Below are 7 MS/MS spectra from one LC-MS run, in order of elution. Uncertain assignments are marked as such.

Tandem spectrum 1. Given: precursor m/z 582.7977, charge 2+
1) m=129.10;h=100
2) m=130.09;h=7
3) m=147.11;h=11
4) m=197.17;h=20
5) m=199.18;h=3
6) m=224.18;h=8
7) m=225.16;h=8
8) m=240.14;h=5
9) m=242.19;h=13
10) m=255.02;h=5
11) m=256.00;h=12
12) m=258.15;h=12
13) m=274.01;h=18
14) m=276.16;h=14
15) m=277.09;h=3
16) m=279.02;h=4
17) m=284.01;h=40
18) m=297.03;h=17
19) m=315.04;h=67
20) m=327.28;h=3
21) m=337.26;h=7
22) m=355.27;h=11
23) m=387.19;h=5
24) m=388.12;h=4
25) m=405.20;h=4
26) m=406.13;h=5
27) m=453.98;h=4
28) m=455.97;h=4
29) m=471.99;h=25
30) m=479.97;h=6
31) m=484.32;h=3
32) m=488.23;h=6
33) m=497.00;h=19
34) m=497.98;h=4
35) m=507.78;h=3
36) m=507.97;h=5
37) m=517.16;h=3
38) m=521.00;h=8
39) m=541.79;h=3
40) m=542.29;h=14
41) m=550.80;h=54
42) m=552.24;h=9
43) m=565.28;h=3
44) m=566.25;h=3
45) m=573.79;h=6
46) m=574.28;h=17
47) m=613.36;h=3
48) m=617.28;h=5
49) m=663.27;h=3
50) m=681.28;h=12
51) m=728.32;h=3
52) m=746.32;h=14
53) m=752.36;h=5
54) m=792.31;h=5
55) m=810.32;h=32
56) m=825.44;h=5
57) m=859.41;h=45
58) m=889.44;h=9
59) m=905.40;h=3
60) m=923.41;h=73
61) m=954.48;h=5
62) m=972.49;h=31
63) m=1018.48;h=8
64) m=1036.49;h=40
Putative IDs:
1. KLIEEM[Oxidation]EEK (prob. 0.99)
From protein: Kinesin-like protein KIF16B (KIF16B, Q96L93)
Peak identities:
m/z 129.10: y1-18
m/z 130.09: y1-17
m/z 147.11: y1
m/z 224.18: b2-18
m/z 225.16: b2-17
m/z 242.19: b2
m/z 258.15: y2-18
m/z 276.16: y2
m/z 327.28: a3
m/z 337.26: b3-18
m/z 355.27: b3
m/z 387.19: y3-18
m/z 388.12: internal EEM[Oxidation]-18
m/z 405.20: y3
m/z 406.13: internal EEM[Oxidation]
m/z 484.32: b4
m/z 488.23: y4-64
m/z 550.80: precursor-64(2+)
m/z 552.24: y4
m/z 573.79: precursor-18(2+)
m/z 574.28: precursor-17(2+)
m/z 613.36: b5
m/z 617.28: y5-64
m/z 663.27: y5-18
m/z 681.28: y5
m/z 746.32: y6-64
m/z 792.31: y6-18
m/z 810.32: y6
m/z 825.44: b7-64
m/z 859.41: y7-64
m/z 889.44: b7
m/z 905.40: y7-18
m/z 923.41: y7
m/z 954.48: b8-64
m/z 972.49: y8-64
m/z 1018.48: b8
m/z 1036.49: y8

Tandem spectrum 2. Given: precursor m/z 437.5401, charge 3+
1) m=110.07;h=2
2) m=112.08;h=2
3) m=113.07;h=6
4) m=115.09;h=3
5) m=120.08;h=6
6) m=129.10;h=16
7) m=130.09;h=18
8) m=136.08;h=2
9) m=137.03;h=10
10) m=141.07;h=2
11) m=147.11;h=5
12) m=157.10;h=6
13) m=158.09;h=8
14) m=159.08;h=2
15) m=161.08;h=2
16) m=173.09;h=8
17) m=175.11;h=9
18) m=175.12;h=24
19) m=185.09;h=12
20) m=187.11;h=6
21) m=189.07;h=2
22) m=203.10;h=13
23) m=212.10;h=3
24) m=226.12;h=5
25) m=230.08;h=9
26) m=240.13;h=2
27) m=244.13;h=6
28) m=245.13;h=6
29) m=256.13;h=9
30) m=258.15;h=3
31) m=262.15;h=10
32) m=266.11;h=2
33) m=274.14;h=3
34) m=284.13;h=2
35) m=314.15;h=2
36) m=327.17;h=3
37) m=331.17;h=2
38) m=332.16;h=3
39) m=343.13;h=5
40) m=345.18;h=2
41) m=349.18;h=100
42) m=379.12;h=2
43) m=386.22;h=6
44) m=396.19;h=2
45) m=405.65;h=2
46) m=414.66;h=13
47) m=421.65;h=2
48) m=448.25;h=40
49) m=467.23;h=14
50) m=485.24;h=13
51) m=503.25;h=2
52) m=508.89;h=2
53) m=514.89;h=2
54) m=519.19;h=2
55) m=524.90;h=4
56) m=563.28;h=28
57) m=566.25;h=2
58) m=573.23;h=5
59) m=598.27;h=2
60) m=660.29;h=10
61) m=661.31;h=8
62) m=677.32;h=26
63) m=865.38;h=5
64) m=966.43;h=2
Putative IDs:
1. TTAATGMNDVSSR (prob. 0.99)
From protein: Kinesin-like protein KIF16B (KIF16B, Q96L93)
Peak identities:
m/z 141.07: internal TG-18
m/z 158.09: y1-17
m/z 159.08: internal TG
m/z 161.08: internal GM-28
m/z 173.09: internal TA
m/z 175.11: a2
m/z 175.12: y1
m/z 185.09: b2-18
m/z 187.11: internal VS
m/z 189.07: internal GM
m/z 203.10: b2
m/z 226.12: internal TAA-18
m/z 230.08: internal ND
m/z 244.13: internal TAA
m/z 245.13: y2-17
m/z 256.13: b3-18
m/z 262.15: y2
m/z 274.14: b3
m/z 327.17: b4-18
m/z 331.17: y3-18
m/z 332.16: y3-17
m/z 345.18: b4
m/z 349.18: y3
m/z 448.25: y4
m/z 485.24: b6-18
m/z 503.25: b6
m/z 563.28: y5
m/z 660.29: y6-17
m/z 677.32: y6
m/z 865.38: y8
m/z 966.43: y9

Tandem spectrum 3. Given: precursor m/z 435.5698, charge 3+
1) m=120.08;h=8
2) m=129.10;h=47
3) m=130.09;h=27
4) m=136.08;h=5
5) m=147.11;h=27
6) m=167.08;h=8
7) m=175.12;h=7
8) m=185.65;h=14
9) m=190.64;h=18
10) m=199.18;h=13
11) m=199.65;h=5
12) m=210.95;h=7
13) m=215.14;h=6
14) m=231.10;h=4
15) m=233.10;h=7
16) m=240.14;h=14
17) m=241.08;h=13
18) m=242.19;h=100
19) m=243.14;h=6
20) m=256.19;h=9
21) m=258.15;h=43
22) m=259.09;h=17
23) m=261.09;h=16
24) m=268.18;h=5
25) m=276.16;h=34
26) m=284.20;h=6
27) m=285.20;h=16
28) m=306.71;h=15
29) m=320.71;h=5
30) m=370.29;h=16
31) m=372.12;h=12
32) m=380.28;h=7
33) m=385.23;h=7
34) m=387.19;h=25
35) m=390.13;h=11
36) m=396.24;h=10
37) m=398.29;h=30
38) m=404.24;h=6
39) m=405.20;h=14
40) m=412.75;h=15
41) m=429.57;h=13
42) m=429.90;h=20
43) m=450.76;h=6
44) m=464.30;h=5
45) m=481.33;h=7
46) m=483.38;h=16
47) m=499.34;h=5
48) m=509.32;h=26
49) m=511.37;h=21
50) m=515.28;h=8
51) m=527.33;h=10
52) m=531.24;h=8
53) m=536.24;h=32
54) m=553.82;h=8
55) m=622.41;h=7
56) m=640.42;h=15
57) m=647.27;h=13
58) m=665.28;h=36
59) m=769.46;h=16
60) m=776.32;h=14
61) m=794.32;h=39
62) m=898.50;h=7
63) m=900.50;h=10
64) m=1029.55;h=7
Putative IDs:
1. RKLIEEMEEK (prob. 0.99)
From protein: Kinesin-like protein KIF16B (KIF16B, Q96L93)
Peak identities:
m/z 129.10: y1-18
m/z 130.09: y1-17
m/z 147.11: y1
m/z 190.64: b3-18(2+)
m/z 199.65: b3(2+)
m/z 215.14: internal IE-28
m/z 231.10: internal EE-28
m/z 233.10: internal EM-28
m/z 241.08: internal EE-18
m/z 243.14: internal IE
m/z 256.19: b4(2+)
m/z 258.15: y2-18
m/z 259.09: internal EE
m/z 261.09: internal EM
m/z 268.18: b2-17
m/z 276.16: y2
m/z 285.20: b2
m/z 320.71: b5(2+)
m/z 370.29: a3
m/z 372.12: internal EEM-18
m/z 380.28: b3-18
m/z 385.23: b6(2+)
m/z 387.19: y3-18
m/z 390.13: internal EEM
m/z 398.29: b3
m/z 405.20: y3
m/z 429.57: precursor-18(3+)
m/z 429.90: precursor-17(3+)
m/z 450.76: b7(2+)
m/z 483.38: a4
m/z 511.37: b4
m/z 515.28: b8(2+)
m/z 536.24: y4
m/z 622.41: b5-18
m/z 640.42: b5
m/z 647.27: y5-18
m/z 665.28: y5
m/z 769.46: b6
m/z 776.32: y6-18
m/z 794.32: y6
m/z 900.50: b7
m/z 1029.55: b8

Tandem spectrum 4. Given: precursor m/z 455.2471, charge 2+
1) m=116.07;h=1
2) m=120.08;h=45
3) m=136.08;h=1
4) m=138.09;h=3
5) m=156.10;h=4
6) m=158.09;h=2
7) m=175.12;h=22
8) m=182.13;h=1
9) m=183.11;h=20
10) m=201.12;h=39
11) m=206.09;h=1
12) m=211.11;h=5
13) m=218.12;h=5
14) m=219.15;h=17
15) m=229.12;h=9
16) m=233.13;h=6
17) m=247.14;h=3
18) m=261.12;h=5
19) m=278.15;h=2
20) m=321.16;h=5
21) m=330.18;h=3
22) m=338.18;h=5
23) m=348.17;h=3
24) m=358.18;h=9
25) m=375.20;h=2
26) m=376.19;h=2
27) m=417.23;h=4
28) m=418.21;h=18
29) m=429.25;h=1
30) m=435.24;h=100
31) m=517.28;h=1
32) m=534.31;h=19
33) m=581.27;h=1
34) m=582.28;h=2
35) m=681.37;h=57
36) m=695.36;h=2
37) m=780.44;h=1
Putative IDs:
1. Q[Deamidated]VFVPYR (prob. 0.99)
From protein: Kinesin-like protein KIF16B (KIF16B, Q96L93)
Peak identities:
m/z 120.08: F immonium
m/z 136.08: Y immonium
m/z 158.09: y1-17
m/z 175.12: y1
m/z 201.12: a2
m/z 211.11: b2-18
m/z 219.15: internal VF-28
m/z 229.12: b2
m/z 233.13: internal PY-28
m/z 247.14: internal VF
m/z 261.12: internal PY
m/z 321.16: y2-17
m/z 338.18: y2
m/z 358.18: b3-18
m/z 376.19: b3
m/z 417.23: y3-18
m/z 418.21: y3-17
m/z 435.24: y3
m/z 517.28: y4-17
m/z 534.31: y4
m/z 681.37: y5
m/z 780.44: y6

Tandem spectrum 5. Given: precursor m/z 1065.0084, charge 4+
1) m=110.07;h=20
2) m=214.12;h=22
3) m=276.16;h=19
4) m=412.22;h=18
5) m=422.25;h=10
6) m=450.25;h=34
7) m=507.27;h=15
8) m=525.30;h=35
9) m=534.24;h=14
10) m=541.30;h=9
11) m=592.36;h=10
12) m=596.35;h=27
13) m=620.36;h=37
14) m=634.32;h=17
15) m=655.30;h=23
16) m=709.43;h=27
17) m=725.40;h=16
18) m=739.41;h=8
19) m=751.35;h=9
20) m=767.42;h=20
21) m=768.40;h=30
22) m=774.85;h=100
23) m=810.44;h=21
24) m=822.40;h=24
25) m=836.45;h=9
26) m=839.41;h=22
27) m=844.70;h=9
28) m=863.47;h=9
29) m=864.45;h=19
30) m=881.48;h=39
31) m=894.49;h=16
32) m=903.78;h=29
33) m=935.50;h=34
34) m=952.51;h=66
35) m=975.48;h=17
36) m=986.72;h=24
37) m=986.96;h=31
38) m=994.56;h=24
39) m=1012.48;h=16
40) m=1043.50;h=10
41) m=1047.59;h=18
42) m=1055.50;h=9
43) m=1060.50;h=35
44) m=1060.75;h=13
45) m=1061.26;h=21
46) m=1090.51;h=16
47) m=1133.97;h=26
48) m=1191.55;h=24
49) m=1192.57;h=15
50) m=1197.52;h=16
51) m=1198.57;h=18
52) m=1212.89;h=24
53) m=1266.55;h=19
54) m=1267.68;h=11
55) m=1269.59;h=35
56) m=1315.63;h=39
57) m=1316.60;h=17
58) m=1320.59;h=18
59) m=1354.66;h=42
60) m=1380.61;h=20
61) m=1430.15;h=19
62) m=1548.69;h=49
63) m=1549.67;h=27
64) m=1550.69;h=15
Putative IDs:
1. VNVHGIFSVSSASLVEVHKSEEN[Deamidated]EEPMETDQNAKEEEK (prob. 0.45)
2. VNVHGIFSVSSASLVEVHKSEENEEPMETDQNAKEEEK with an M+1 precursor (prob. 0.45)
The 1 Da shift has two readings: isotope or deamidation.
From protein: Heat shock 70 kDa protein 4 (HSPA4, P34932)
Peak identities for the leading candidate:
m/z 110.07: H immonium
m/z 214.12: b2
m/z 276.16: y2
m/z 422.25: a4
m/z 450.25: b4
m/z 507.27: b5
m/z 534.24: y4
m/z 592.36: a6
m/z 620.36: b6
m/z 634.32: b13-18(2+)
m/z 767.42: b7
m/z 774.85: y13(2+)
m/z 836.45: b8-18
m/z 844.70: y21(3+)
m/z 863.47: b17(2+)
m/z 903.78: b25(3+)
m/z 935.50: b9-18
m/z 975.48: y8
m/z 986.96: y35(4+)
m/z 1060.50: precursor-18(4+)
m/z 1060.75: precursor-17(4+)
m/z 1090.51: y9
m/z 1133.97: y19(2+)
m/z 1191.55: y10
m/z 1266.55: y21(2+)
m/z 1315.63: y35(3+)
m/z 1320.59: y11
m/z 1380.61: y23(2+)
m/z 1430.15: y24(2+)
m/z 1548.69: y13

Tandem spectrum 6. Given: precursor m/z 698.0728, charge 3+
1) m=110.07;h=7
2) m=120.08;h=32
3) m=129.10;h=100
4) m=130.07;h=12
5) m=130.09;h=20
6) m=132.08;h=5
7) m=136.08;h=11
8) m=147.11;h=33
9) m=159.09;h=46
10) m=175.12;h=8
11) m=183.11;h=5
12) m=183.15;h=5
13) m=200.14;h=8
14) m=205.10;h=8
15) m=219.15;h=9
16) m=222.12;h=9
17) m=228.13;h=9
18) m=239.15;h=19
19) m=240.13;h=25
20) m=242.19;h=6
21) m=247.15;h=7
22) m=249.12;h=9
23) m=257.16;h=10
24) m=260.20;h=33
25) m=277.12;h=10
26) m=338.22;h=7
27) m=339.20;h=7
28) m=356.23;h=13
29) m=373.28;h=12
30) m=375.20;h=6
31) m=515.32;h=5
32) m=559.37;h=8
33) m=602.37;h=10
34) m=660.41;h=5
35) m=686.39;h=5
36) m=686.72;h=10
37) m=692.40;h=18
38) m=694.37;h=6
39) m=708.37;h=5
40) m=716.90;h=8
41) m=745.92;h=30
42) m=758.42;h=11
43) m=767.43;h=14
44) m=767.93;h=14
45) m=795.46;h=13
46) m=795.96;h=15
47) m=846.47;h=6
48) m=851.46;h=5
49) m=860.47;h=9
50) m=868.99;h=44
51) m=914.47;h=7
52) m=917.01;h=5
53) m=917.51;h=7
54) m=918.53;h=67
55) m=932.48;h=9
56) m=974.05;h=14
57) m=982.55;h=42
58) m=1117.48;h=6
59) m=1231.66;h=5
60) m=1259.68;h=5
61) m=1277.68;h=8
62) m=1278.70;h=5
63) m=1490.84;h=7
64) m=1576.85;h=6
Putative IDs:
1. KQVFVPYRDSVLTWLLK (prob. 0.99)
From protein: Kinesin-like protein KIF16B (KIF16B, Q96L93)
Peak identities:
m/z 120.08: F immonium
m/z 129.10: y1-18
m/z 130.09: y1-17
m/z 136.08: Y immonium
m/z 147.11: y1
m/z 159.09: W immonium
m/z 200.14: internal QV-28
m/z 219.15: internal VF-28
m/z 228.13: internal QV
m/z 239.15: b2-18
m/z 240.13: b2-17
m/z 242.19: y2-18
m/z 247.15: internal VF
m/z 257.16: b2
m/z 260.20: y2
m/z 338.22: b3-18
m/z 339.20: b3-17
m/z 356.23: b3
m/z 373.28: y3
m/z 375.20: internal QVF
m/z 559.37: y4
m/z 602.37: b5
m/z 660.41: y5
m/z 692.40: precursor-17(3+)
m/z 716.90: b12(2+)
m/z 745.92: y12(2+)
m/z 758.42: b13-18(2+)
m/z 767.43: b13(2+)
m/z 767.93: b13(2+) M+1
m/z 795.46: y13(2+)
m/z 795.96: y13(2+) M+1
m/z 851.46: b14-18(2+)
m/z 860.47: b14(2+)
m/z 868.99: y14(2+)
m/z 917.01: b15(2+)
m/z 917.51: b15(2+) M+1
m/z 918.53: y15(2+)
m/z 974.05: y16-17(2+)
m/z 982.55: y16(2+)
m/z 1490.84: y12

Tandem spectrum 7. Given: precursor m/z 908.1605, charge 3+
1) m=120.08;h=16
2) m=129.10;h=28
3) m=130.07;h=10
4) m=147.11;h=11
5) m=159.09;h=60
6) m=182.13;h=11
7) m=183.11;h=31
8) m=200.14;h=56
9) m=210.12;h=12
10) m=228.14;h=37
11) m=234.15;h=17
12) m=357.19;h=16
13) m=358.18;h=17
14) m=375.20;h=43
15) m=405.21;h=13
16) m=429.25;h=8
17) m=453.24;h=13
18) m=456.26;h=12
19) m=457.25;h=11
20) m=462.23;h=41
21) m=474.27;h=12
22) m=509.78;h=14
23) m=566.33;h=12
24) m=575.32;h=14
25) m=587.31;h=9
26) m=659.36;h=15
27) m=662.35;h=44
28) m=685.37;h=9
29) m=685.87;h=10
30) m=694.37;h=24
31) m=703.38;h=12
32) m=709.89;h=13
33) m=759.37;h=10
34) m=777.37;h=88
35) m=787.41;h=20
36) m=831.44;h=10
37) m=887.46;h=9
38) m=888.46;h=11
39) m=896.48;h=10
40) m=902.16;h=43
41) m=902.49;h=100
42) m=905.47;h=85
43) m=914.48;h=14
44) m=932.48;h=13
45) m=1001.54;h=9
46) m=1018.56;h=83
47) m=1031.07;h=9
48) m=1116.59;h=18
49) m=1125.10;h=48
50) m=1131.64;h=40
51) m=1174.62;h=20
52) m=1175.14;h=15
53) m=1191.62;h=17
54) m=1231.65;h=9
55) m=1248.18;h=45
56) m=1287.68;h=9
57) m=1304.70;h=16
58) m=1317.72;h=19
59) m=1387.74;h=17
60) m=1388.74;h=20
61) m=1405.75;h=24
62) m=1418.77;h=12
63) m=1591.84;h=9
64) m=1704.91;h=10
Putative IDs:
1. QVFVPYRDSVLTWLLKDSLGGNSK (prob. 0.99)
From protein: Kinesin-like protein KIF16B (KIF16B, Q96L93)
Peak identities:
m/z 120.08: F immonium
m/z 129.10: y1-18
m/z 147.11: y1
m/z 159.09: W immonium
m/z 200.14: a2
m/z 210.12: b2-18
m/z 228.14: b2
m/z 234.15: y2
m/z 357.19: b3-18
m/z 358.18: b3-17
m/z 375.20: b3
m/z 405.21: y4
m/z 453.24: y9(2+)
m/z 456.26: b4-18
m/z 457.25: b4-17
m/z 462.23: y5
m/z 474.27: b4
m/z 509.78: y10(2+)
m/z 566.33: y11(2+)
m/z 575.32: y6
m/z 587.31: b10-18(2+)
m/z 659.36: y12(2+)
m/z 662.35: y7
m/z 694.37: b12-18(2+)
m/z 703.38: b12(2+)
m/z 709.89: y13(2+)
m/z 759.37: y8-18
m/z 777.37: y8
m/z 787.41: b13-18(2+)
m/z 887.46: y9-18
m/z 902.16: precursor-18(3+)
m/z 902.49: precursor-17(3+)
m/z 905.47: y9
m/z 1018.56: y10
m/z 1031.07: b17(2+)
m/z 1116.59: y20-17(2+)
m/z 1125.10: y20(2+)
m/z 1131.64: y11
m/z 1191.62: b10
m/z 1248.18: y22(2+)
m/z 1287.68: b11-17
m/z 1304.70: b11
m/z 1317.72: y12
m/z 1387.74: b12-18
m/z 1388.74: b12-17
m/z 1405.75: b12
m/z 1418.77: y13
m/z 1591.84: b13
m/z 1704.91: b14

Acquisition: Species of origin: Homo sapiens. The proteins underwent trypsin digestion. Fragmentation type: HCD.